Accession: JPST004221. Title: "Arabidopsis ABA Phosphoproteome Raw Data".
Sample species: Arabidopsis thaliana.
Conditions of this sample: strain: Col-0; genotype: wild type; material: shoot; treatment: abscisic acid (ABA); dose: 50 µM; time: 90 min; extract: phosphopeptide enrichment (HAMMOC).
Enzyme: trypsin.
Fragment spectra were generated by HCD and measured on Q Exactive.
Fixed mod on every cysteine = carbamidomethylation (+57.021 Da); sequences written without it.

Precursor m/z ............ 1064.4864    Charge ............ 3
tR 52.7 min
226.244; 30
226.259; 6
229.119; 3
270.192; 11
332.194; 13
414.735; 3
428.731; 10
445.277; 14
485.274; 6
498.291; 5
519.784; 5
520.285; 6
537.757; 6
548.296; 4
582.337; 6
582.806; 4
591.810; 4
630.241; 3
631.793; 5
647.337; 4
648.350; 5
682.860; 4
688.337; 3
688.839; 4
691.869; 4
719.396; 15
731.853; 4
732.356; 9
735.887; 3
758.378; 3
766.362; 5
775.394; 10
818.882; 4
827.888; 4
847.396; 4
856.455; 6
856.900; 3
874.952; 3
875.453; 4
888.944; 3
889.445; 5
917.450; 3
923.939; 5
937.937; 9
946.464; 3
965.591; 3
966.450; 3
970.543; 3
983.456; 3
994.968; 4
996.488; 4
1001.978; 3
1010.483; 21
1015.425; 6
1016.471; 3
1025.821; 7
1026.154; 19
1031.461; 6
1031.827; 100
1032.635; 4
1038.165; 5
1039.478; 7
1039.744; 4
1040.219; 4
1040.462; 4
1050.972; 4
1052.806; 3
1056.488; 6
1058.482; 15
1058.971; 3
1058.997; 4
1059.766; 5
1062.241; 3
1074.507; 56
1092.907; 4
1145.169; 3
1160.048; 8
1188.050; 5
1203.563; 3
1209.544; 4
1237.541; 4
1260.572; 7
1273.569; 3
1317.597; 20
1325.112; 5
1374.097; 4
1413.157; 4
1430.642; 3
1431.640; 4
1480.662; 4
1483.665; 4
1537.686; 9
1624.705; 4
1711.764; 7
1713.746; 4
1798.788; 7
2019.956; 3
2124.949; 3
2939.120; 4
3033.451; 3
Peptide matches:
1. RLPSQHHLS[Phospho]GSLSSSGYGGEPSDQSDIGGAK - 0.98
PTMs: phosphorylation on S9; Molecular formula: C129H204N41O52P; Calculated monoisotopic mass: 3190.4317 Da; Precursor error: +1.8 ppm; Explained intensity: 68%; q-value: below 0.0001; Precursor neutral mass: 3190.437 Da; Residues whose order the peaks leave open: R1-L2, P3-Q5, S9-L12, P21-D23, S25-D26, G28-K31
Peaks accounted for:
y(4): 332.19
y(5): 445.28
y(7): 647.34
y(8): 775.39
y(11): 1074.51
y(11)++: 537.76
y(12): 1203.56
y(13): 1260.57
y(14): 1317.60
y(15): 1480.66
y(16): 1537.69
y(17): 1624.71
y(19): 1798.79
b(2): 270.19
b(5): 582.34
b(6): 719.40
b(7): 856.46
b(7)++: 428.73
b(8)++: 485.27
b(15)++: 827.89
b(17)++: 937.94
b(18)++: 966.45
b(19)++: 994.97
b(26)++: 1374.10
b(27)++: 1430.64
y(8)-NH3: 758.38
y(11)-H2O: 1056.49
y(23)-H3PO4: 2124.95
y(25)-H3PO4++: 1188.05
b(9)-H3PO4++: 519.78
b(10)-H3PO4++: 548.30
b(11)-H3PO4++: 591.81
b(11)-H2O++: 631.79
b(12)-H3PO4++: 648.35
b(12)-H2O++: 688.34
b(12)-NH3++: 688.84
b(13)-H3PO4++: 691.87
b(13)-H2O++: 731.85
b(13)-NH3++: 732.36
b(15)-H2O++: 818.88
b(16)-H2O++: 847.40
b(17)-H3PO4++: 888.94
b(18)-H3PO4++: 917.45
b(20)-H3PO4: 2019.96
b(20)-H3PO4++: 1010.48
b(20)-NH3++: 1050.97
b(23)-H3PO4++: 1160.05
b(26)-H3PO4++: 1325.11
prec-H3PO4+++: 1031.83
prec-H2O+++: 1058.48
int DI: 229.12
int PSDQSD: 630.24
b(9)-H3PO4++ iso1: 520.29
b(17)-H3PO4++ iso1: 889.45